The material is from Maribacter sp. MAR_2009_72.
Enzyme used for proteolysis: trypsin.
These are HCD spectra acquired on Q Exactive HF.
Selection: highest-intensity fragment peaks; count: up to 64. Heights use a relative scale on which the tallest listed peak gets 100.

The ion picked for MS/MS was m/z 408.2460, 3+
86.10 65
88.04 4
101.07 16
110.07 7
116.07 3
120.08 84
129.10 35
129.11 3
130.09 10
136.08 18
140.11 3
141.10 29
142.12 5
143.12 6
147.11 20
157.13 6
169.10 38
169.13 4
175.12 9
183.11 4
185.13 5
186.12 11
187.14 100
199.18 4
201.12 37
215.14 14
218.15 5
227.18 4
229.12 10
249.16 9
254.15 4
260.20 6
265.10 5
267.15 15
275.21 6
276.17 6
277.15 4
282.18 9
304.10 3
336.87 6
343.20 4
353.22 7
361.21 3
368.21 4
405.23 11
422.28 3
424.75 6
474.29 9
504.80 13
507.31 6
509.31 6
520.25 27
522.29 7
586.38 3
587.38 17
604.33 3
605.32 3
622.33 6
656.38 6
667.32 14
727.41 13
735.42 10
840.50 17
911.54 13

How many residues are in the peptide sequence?
11 residues long.

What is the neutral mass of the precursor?
Multiplying (m/z − 1.00728) by 3 gives a neutral mass of 1221.716 Da.

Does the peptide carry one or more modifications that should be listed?
No modifications to list.

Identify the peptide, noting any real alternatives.
TIPALAFSFKK [0.99]

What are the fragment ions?
187.14 = a2, 120.08 = imm F, 86.10 = imm L/I, 169.10 = internal-PA, 129.10 = y1-H2O, 141.10 = internal-PA-CO, 147.11 = y1, 840.50 = y7, 215.14 = b2, 727.41 = y6, 504.80 = y9(2+), 911.54 = y8, 130.09 = y1-NH3, 282.18 = internal-IPA, 353.22 = internal-PALA, 336.87 = y9(3+), 276.17 = internal-FK, 656.38 = y5, 275.21 = y2, 509.31 = y4, 157.13 = internal-AL-CO, 185.13 = internal-AL, 422.28 = y3